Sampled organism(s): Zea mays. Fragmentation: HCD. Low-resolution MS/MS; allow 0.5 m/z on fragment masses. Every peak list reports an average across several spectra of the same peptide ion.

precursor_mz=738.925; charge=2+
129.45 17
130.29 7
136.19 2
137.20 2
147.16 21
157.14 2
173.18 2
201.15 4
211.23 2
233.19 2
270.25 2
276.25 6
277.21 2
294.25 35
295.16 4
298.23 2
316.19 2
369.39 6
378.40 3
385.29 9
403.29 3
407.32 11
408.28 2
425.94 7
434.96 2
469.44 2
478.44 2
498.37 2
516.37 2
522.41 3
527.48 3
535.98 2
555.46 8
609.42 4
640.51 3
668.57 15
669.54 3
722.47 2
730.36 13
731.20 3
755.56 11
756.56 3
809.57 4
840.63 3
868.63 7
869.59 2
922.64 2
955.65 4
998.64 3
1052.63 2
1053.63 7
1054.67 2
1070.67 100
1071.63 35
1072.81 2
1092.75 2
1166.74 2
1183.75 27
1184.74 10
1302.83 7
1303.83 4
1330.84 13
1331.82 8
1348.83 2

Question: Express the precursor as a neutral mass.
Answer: Subtract 1.00728 from the m/z and multiply the result by 2: 1475.835 Da.

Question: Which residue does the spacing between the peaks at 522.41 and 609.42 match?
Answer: Observed difference: 87.01. Matching residue: serine (S). Residue mass: 87.03.

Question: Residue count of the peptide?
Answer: The peptide has 13 residues.

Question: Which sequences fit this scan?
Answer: RVEGIISLSDIFK, 0.99

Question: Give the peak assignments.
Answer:
mz,ion
1070.67,b10
294.25,y2
1071.63,b10 13C
1183.75,b11
147.16,y1
668.57,b6
1330.84,b12
755.56,b7
407.32,y3
1184.74,b11 13C
385.29,b3
1331.82,b12 13C
555.46,b5
1053.63,b10-NH3
868.63,b8
276.25,y2-H2O
955.65,b9
609.42,y5
809.57,y7
669.54,b6 13C
640.51,a6
522.41,y4
840.63,a8
756.56,b7 13C
527.48,a5
1052.63,b10-H2O
869.59,b8 13C
408.28,y3 13C
1054.67,b10-NH3 13C
1092.75,y10
1166.74,b11-NH3

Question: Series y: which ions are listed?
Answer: y1, y2, y3, y4, y5, y7 and y10.

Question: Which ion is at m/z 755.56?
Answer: The peak at m/z 755.56 is b7: the first 7 residues (RVEGIIS), charge 1+.

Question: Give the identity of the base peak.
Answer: At m/z 1070.67: b10, corresponding to the first 10 residues (RVEGIISLSD), charge 1+.

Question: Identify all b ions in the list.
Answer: b3, b5, b6, b7, b8, b9, b10, b11 and b12.